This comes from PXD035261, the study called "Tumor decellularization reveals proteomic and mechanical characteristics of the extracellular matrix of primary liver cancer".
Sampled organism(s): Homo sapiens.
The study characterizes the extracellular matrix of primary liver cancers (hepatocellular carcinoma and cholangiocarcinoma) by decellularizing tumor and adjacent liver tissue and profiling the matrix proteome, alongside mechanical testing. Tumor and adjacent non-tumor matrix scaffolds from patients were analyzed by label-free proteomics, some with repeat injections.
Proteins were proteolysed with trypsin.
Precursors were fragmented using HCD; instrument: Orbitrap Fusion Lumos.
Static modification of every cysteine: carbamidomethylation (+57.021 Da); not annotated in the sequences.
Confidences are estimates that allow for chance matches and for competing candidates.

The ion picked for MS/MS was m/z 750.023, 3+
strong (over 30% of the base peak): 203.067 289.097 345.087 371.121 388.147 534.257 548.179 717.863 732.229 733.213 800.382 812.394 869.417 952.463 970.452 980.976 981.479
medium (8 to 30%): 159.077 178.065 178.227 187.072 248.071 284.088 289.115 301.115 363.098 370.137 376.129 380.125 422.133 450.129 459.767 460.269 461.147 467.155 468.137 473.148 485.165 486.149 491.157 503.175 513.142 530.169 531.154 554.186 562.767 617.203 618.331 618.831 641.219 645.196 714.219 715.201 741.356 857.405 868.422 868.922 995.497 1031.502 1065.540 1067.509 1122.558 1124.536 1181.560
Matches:
#1 GETGPAGRP[Oxidation]GEVGPP[Oxidation]GP[Oxidation]P[Oxidation]GP[Oxidation]AGEK (0.35)
Observed mass: 2247.047 Da
Peak assignments:
ion	m/z
y8	800.38
y9	857.41
y10	970.45
y11	1067.51
y11^2	534.26
y18^2	868.42
y20^2	952.46
y21^2	980.98
y22^2	1031.50
b2	187.07
b12	1124.54
b12^2	562.77
b13	1181.56
a2	159.08
y18^2 isotope	868.92
y21^2 isotope	981.48